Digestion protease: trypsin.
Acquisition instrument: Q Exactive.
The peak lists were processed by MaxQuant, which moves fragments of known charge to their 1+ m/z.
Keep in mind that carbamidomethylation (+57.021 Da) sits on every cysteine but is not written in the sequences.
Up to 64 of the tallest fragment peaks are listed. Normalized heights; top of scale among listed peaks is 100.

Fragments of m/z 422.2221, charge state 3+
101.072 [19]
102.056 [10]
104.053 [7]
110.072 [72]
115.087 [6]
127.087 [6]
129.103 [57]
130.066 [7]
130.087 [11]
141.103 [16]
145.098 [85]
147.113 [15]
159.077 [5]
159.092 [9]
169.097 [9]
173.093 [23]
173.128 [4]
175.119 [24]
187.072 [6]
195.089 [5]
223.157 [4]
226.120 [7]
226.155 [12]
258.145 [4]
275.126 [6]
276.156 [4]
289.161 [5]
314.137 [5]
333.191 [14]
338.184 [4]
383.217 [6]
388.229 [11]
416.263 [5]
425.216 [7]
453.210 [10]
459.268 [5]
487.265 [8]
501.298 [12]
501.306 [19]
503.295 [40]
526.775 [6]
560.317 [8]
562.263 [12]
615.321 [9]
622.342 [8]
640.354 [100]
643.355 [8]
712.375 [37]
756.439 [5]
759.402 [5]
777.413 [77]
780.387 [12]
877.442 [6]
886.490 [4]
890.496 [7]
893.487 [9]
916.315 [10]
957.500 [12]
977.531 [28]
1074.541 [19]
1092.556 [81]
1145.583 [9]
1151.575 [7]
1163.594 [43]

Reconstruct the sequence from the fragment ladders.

Precursor record: m/z 422.2221 | charge 3+ | neutral mass 1263.644 Da.

y ladder as read from the C-terminus, with water plus a proton (19.018) as the base:
y1 175.119: +156.101 = R
y3 416.263: +241.144 = a gap that may be L/I + Q (this step gives no order)
y4 503.295: +87.032 = S
y5 640.354: +137.059 = H
y6 777.413: +137.059 = H
y7 890.496: +113.083 = L/I
y8 977.531: +87.035 = S
y9 1092.556: +115.025 = D
y10 1163.594: +71.038 = A
Subtract the last y ion from the whole peptide (MH+): 101.06 = T

That gives TADSLHHS(241.144 Da)R; these steps do not settle the rest. Any L could be I.

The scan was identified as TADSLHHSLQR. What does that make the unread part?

LQ weighs 241.143, for the gap of 241.144.
Total: 1263.632 Da calculated, 1263.644 Da from the precursor.

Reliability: fairly confident
Peak identities: y1 (175.119), y3 (416.263), y4 (503.295), y5 (640.354), y6 (777.413), y7 (890.496), y8 (977.531), y9 (1092.556), y10 (1163.594), b2 (173.093), y5-H2O (622.342), y6-H2O (759.402), y9-H2O (1074.541), y10-H2O (1145.583), a2 (145.098), internal AD-CO (159.077), internal AD (187.072), internal HH (275.126), internal SLH (338.184), internal DSLH (453.210), Q immonium (101.072), H immonium (110.072)